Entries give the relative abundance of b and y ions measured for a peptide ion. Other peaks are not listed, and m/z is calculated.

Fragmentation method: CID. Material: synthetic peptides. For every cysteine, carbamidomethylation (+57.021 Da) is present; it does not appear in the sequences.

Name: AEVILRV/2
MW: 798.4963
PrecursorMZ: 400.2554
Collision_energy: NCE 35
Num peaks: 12
118.086 3 y1
201.087 59 b2
274.187 8 y2
300.155 44 b3
341.716 41 b6(2+)
364.737 3 y6(2+)
387.271 28 y3
413.239 10 b4
500.355 56 y4
526.324 7 b5
599.424 100 y5
682.425 29 b6

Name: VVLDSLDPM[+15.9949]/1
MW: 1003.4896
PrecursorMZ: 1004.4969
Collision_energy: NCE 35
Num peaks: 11
378.133 5 y3
427.255 3 b4
491.217 1 y4
514.287 6 b5
578.249 2 y5
627.371 11 b6
693.276 5 y6
742.398 100 b7
806.360 5 y7
839.451 1 b8
905.428 3 y8

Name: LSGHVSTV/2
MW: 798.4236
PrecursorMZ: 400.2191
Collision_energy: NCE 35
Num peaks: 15
118.086 15 y1
201.123 35 b2
219.134 35 y2
271.650 3 y5(2+)
300.161 1 y6(2+)
306.166 16 y3
341.680 50 b7(2+)
343.677 5 y7(2+)
395.204 11 b4
494.272 41 b5
542.293 3 y5
581.304 45 b6
599.315 61 y6
682.352 100 b7
686.347 62 y7